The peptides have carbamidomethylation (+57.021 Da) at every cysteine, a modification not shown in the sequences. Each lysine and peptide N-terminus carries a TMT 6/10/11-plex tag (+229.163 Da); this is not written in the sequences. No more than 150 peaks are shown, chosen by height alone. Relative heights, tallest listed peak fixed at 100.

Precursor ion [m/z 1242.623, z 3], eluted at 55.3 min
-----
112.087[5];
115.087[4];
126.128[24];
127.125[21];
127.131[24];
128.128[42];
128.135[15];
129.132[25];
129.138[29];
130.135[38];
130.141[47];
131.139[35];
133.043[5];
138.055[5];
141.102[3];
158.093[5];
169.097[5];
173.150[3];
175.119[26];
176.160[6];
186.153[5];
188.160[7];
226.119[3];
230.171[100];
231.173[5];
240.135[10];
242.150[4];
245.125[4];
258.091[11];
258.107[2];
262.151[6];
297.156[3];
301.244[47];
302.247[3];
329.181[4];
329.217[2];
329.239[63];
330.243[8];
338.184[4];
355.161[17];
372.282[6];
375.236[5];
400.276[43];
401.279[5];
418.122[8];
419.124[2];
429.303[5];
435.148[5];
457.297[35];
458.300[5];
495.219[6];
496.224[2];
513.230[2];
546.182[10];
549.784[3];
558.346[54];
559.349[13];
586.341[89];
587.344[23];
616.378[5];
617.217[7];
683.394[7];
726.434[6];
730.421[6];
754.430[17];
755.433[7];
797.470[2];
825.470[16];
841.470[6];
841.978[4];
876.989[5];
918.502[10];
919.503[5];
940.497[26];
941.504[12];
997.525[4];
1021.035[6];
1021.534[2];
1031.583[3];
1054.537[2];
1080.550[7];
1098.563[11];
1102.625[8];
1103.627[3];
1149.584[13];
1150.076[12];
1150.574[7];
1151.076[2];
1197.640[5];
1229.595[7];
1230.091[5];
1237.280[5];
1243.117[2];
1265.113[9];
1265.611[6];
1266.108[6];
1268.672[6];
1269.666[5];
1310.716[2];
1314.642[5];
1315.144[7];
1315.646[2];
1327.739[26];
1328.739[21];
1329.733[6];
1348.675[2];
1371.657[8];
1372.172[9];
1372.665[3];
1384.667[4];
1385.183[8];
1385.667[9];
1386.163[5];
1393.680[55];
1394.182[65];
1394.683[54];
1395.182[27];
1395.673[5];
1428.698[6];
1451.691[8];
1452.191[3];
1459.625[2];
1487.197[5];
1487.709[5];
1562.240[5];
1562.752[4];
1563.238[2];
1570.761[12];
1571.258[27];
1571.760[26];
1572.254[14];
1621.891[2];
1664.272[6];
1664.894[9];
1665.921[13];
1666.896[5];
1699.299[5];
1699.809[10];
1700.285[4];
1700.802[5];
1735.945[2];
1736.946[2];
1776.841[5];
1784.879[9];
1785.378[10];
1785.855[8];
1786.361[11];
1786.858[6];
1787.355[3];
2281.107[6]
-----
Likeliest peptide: VAGEPAADGTVACPCCQAPTRPQALSTNLQLSR
Assignment confidence: confident, 99%
Mods: only the fixed ones | Matched intensity: 86% | Species: Mus musculus | Neutral mass: 3724.847 Da | Stretches of unproven order: P14-C15, C16-Q17, P19-R21, P22-Q23, S26-T27, L29-Q30
Marked peaks:
| m/z | ion |
|---|---|
| 175.119 | y1 +R |
| 262.151 | y2 +S |
| 375.236 | y3 +L |
| 616.378 | y5 +LQ |
| 730.421 | y6 +N |
| 918.502 | y8 +ST |
| 1031.583 | y9 +L |
| 1102.625 | y10 +A |
| 1327.739 | y12 +PQ |
| 841.470 | y15++ +PTR |
| 876.989 | y16++ +A |
| 1021.035 | y18++ +CQ |
| 1149.584 | y20++ +PC |
| 1229.595 | y21++ +C |
| 1265.113 | y22++ +A |
| 1314.642 | y23++ +V |
| 1393.680 | y25++ +GT |
| 1570.761 | y29++ |
| 1699.299 | y32++ +AGE |
| 329.239 | b1 +V |
| 400.276 | b2 +A |
| 457.297 | b3 +G |
| 586.341 | b4 +E |
| 683.394 | b5 +P |
| 754.430 | b6 +A |
| 825.470 | b7 +A |
| 940.497 | b8 +D |
| 997.525 | b9 +G |
| 1098.563 | b10 +T |
| 1197.640 | b11 +V |
| 1268.672 | b12 +A |
| 1428.698 | b13 +C |
| 158.093 | y1-NH3 |
| 245.125 | y2-NH3 |
| 1310.716 | y12-NH3 |
| 1735.945 | y16-NH3 |
| 2281.107 | y20-NH3 |
| 1384.667 | y25-H2O++ |
| 1562.240 | y29-NH3++ |
| 1080.550 | b10-H2O |
| 301.244 | a1 |
| 372.282 | a2 |
| 429.303 | a3 |
| 558.346 | a4 |
| 726.434 | a6 |
| 797.470 | a7 |
| 141.102 | int PA-CO |
| 169.097 | int PA |
| 226.119 | int PQ |
| 240.135 | int PAA |
| 242.150 | int LQ |
| 258.091 | int CP |
| 258.107 | int AGE |
| 297.156 | int QAP |
| 329.181 | int TNL |
| 355.161 | int AGEP |
| 418.122 | int CPC |
| 513.230 | int PAADGT |
| 546.182 | int PCCQ |
| 617.217 | int PCCQA |
| 112.087 | R-NH3 immonium |
| 133.043 | C(cam) immonium |
| 230.171 | tag ion |
| 126.128 | tag reporter |
| 127.125 | tag reporter |
| 127.131 | tag reporter |
| 128.128 | tag reporter |
| 128.135 | tag reporter |
| 129.132 | tag reporter |
| 129.138 | tag reporter |
| 130.135 | tag reporter |
| 130.141 | tag reporter |
| 131.139 | tag reporter |
| 231.173 | tag ion iso1 |
| 302.247 | a1 iso1 |
| 330.243 | b1 iso1 |
| 401.279 | b2 iso1 |
| 419.124 | int CPC iso1 |
| 458.300 | b3 iso1 |
| 559.349 | a4 iso1 |
| 587.344 | b4 iso1 |
| 755.433 | b6 iso1 |
| 841.978 | y15++ iso1 |
| 919.503 | y8 iso1 |
| 941.504 | b8 iso1 |
| 1021.534 | y18++ iso1 |
| 1103.627 | y10 iso1 |
| 1230.091 | y21++ iso1 |
| 1265.611 | y22++ iso1 |
| 1266.108 | y22++ iso2 |
| 1269.666 | b12 iso1 |
| 1315.144 | y23++ iso1 |
| 1315.646 | y23++ iso2 |
| 1328.739 | y12 iso1 |
| 1329.733 | y12 iso2 |
| 1394.182 | y25++ iso1 |
| 1394.683 | y25++ iso2 |
| 1395.182 | y25++ iso3 |
| 1562.752 | y29-NH3++ iso1 |
| 1571.258 | y29++ iso1 |
| 1571.760 | y29++ iso2 |
| 1572.254 | y29++ iso3 |
| 1699.809 | y32++ iso1 |
| 1736.946 | y16-NH3 iso1 |

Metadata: This sample is of Mus musculus origin. Conditions of this sample: material: skeletal muscle. Digestion of the proteins employed trypsin. Recorded on Q Exactive HF.